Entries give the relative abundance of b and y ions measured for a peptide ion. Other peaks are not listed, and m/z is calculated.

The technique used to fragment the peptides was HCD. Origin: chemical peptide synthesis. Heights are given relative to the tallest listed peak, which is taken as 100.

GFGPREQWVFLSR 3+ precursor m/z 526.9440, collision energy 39
175.1190 42 y1
205.0972 12 b2
261.6554 2 y4++
262.1186 3 b3
262.1510 12 y2
375.2350 24 y3
479.7301 2 b8++
515.2725 3 b5
522.3035 100 y4
610.8304 2 y9++
621.3719 32 y5
659.3568 11 y10++
687.8675 58 y11++
772.3737 18 b7
807.4512 9 y6
935.5098 3 y7
958.4530 11 b8
1064.5524 3 y8

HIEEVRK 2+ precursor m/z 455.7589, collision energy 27
147.1128 12 y1
251.1503 60 b2
382.7061 10 b6++
387.2294 3 y6++
402.2823 17 y3
509.2354 10 b4
531.3250 9 y4
660.3675 100 y5
773.4516 43 y6

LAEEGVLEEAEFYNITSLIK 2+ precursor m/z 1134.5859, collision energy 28
147.1128 12 y1
185.1284 27 b2
260.1969 18 y2
314.1711 34 b3
373.2809 12 y3
443.2137 30 b4
460.3130 42 y4
500.2351 31 b5
561.3607 54 y5
599.3035 100 b6
674.4447 15 y6
712.3876 46 b7
788.4876 48 y7
835.4378 3 y14++
841.4302 31 b8
913.4827 4 y16++
951.5510 55 y8
970.4728 27 b9
1041.5099 18 b10
1042.5254 13 y18++
1098.6194 59 y9
1170.5525 12 b11
1227.6620 61 y10
1298.6991 78 y11
1317.6208 6 b12
1427.7417 79 y12
1480.6842 4 b13
1556.7843 95 y13
1669.8683 86 y14
1768.9368 6 y15
1825.9583 11 y16

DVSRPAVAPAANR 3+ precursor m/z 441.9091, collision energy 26
175.1190 4 y1
215.1026 8 b2
216.1217 1 y4++
264.6481 93 y5++
278.1479 1 b5++
289.1619 1 y2
300.1666 8 y6++
302.1347 1 b3
313.6665 3 b6++
349.7008 2 y7++
360.1990 15 y3
363.2007 8 b7++
385.2194 1 y8++
398.7192 12 b8++
431.2361 30 y4
433.7458 1 y9++
447.2456 1 b9++
458.2358 4 b4
482.7642 1 b10++
511.7963 1 y10++
528.2889 100 y5
555.3123 52 y11++
599.3260 11 y6
604.8466 1 y12++
626.3256 24 b6
698.3944 4 y7
725.3940 49 b7
769.4315 5 y8
796.4312 37 b8
866.4843 2 y9

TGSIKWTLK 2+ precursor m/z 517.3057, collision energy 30
147.1128 98 y1
159.0764 48 b2
246.1084 51 b3
260.1969 28 y2
338.2130 4 y5++
359.1925 10 b4
361.2445 24 y3
387.7109 2 b7++
394.7551 12 y6++
438.2711 75 y7++
466.7818 100 y8++
487.2875 9 b5
547.3239 56 y4
673.3668 22 b6
675.4188 88 y5
774.4145 42 b7
788.5029 35 y6
875.5349 44 y7
887.4985 37 b8
932.5564 24 y8

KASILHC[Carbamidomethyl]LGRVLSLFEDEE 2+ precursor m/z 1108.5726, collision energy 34
148.0604 15 y1
200.1394 14 b2
287.1714 18 b3
400.2554 20 b4
513.3395 33 b5
521.1725 12 y4
568.8215 14 b10++
650.3984 36 b6
674.8977 16 b12++
718.4138 52 b13++
774.9557 36 b14++
848.4900 35 b15++
913.0113 39 b16++
970.5248 100 b17++
980.5346 11 b9
1009.0066 14 y17++
1035.0460 31 b18++
1235.7041 12 b11
1293.6321 22 y11
1348.7882 13 b12

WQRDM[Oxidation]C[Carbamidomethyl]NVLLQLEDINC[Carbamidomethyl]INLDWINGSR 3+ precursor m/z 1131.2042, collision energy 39
175.1190 49 y1
319.1725 51 y3
433.2154 33 y4
471.2463 14 b3
504.1947 16 b7++
546.2994 22 y5
553.7289 22 b8++
586.2732 11 b4
732.3787 100 y6
847.4057 21 y7
960.4897 11 y8
1007.3822 11 b7
1074.5327 30 y9
1106.4506 13 b8
1187.6167 12 y10
1219.5347 19 b9
1332.6188 11 b10
1461.6903 20 y12

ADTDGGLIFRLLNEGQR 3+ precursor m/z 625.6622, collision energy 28
175.1190 1 y1
187.0713 22 b2
288.1190 6 b3
360.1990 4 y3
403.1460 4 b4
460.1674 1 b5
489.2416 3 y4
493.2805 5 y8++
517.1889 1 b6
523.7669 1 b10++
566.8147 28 y9++
580.3090 1 b11++
603.2845 12 y5
623.3568 45 y10++
630.2729 3 b7
679.8988 18 y11++
708.4095 26 y12++
716.3686 3 y6
736.9202 100 y13++
743.3570 1 b8
794.4337 63 y14++
829.4526 2 y7
844.9576 71 y15++
890.4254 3 b9
902.4710 15 y16++
1046.5265 1 b10

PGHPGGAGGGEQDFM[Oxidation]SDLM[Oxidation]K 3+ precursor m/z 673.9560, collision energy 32
147.1128 31 y1
155.0815 7 b2
252.1217 4 b6++
287.6403 7 b7++
292.1404 92 b3
294.1482 57 y2
316.1510 15 b8++
344.6617 19 b9++
373.1725 26 b10++
378.6670 7 y6++
389.1932 7 b4
407.2323 41 y3
437.6937 61 b11++
446.2146 54 b5
452.2012 24 y7++
501.7230 37 b12++
503.2361 19 b6
522.2592 23 y4
559.2365 100 b13++
573.7439 4 y9++
574.2732 40 b7
609.2913 97 y5
631.2947 30 b8
632.7707 11 b14++
688.3162 39 b9
706.2884 4 b15++
745.3376 80 b10
756.3267 63 y6
807.3179 13 b17++
864.8638 5 y17++
874.3802 91 b11
903.3951 37 y7
1002.4388 17 b12
1018.4220 40 y8
1117.4657 31 b13
1146.4806 6 y9
1264.5342 6 b14

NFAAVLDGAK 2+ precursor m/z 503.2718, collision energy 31
147.1128 6 y1
262.1186 35 b2
275.1714 23 y3
333.1557 23 b3
390.1983 11 y4
404.1928 4 b4
503.2824 37 y5
602.3508 25 y6
673.3879 53 y7
744.4250 100 y8
891.4935 7 y9